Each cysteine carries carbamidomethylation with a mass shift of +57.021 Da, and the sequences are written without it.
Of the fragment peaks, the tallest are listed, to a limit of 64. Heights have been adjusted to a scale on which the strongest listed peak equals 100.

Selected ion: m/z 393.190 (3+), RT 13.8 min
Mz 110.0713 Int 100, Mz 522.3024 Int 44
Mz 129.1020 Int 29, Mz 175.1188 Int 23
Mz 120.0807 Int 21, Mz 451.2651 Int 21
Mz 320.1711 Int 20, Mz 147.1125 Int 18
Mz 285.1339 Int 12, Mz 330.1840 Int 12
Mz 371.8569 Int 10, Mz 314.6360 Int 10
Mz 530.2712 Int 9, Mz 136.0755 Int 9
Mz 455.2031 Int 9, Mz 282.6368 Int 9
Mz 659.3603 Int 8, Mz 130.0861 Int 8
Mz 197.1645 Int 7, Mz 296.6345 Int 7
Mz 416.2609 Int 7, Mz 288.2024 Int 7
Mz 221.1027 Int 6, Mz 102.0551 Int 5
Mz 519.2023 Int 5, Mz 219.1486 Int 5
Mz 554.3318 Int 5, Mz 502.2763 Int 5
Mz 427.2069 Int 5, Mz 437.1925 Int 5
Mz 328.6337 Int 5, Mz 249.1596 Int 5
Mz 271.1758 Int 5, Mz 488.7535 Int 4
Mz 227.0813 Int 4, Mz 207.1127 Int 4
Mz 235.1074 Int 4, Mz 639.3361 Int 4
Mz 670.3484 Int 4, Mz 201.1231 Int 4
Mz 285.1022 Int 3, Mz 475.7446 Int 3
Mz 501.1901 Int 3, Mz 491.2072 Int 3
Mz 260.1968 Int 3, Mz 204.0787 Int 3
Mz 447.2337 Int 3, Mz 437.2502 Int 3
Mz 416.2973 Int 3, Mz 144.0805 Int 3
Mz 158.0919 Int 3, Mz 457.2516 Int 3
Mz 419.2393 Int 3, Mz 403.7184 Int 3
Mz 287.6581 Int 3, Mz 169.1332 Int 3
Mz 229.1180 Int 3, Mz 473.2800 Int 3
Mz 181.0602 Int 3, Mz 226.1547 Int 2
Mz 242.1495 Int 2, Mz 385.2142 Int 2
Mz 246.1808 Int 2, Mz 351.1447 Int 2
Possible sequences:
1. HM(ox)SFHAYIR - 99%
Molecular formula: C53H76N16O13S | Backbone bonds with an ion: 7 of 8 | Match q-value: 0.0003 | From protein: Nuclear protein localization protein 4 homolog (NPLOC4, Q8TAT6) | Protein positions: 161-169 | Species: Homo sapiens
Fragment ions:
110.0713	immonium H
120.0807	immonium F
136.0755	immonium Y
158.0919	y1-NH3
175.1188	y1
207.1127	SF-CO internal
221.1027	b2-CH4SO
235.1074	SF internal
271.1758	y2-NH3
285.1022	b2
285.1339	FH internal
288.2024	y2
328.6337	b5(2+)
330.1840	y5(2+)
371.8569	parent-CH4SO(3+)
403.7184	y6(2+)
447.2337	y7(2+)
451.2651	y3
455.2031	b4-CH4SO
491.2072	a4
501.1901	b4-H2O
519.2023	b4
522.3024	y4
659.3603	y5

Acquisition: Sample: Homo sapiens. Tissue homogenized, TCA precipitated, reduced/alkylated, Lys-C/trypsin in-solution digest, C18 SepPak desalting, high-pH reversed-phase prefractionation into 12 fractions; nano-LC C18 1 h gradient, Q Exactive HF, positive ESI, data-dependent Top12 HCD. Experimental condition: material: right atrium biopsy; clinical group: mitral valve regurgitation; fraction: 8. Digestion enzyme: trypsin. Ions fragmented via HCD.